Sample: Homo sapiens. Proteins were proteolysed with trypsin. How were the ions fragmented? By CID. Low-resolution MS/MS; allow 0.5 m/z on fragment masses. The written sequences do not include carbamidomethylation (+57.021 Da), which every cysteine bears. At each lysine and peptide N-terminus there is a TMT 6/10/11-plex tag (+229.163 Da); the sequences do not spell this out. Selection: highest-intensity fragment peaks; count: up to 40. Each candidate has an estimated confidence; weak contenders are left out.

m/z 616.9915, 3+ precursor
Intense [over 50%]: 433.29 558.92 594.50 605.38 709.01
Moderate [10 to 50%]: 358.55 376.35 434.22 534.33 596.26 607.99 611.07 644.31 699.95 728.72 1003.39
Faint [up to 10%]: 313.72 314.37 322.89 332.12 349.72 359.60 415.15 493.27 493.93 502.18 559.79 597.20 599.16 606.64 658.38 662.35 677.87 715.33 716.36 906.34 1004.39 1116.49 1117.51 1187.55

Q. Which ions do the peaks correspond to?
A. 709.01: b(10)(2+), 433.29: y(2), 594.50: b(8)(2+), 558.92: b(7)(2+), 534.33: y(3), 699.95: b(10)-H2O(2+), 611.07: precursor-H2O(3+), 644.31: y(4)-H2O, 1003.39: b(6), 376.35: y(1), 434.22: y(2)+i, 493.27: b(6)-H2O(2+), 502.18: b(6)(2+), 662.35: y(4), 715.33: y(5)-H2O, 1116.49: b(7), 1187.55: b(8), 1004.39: b(6)+i, 1117.51: b(7)+i, 658.38: b(9)(2+)

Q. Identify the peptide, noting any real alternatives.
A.
1. MNYDSYLAQTGK [99%]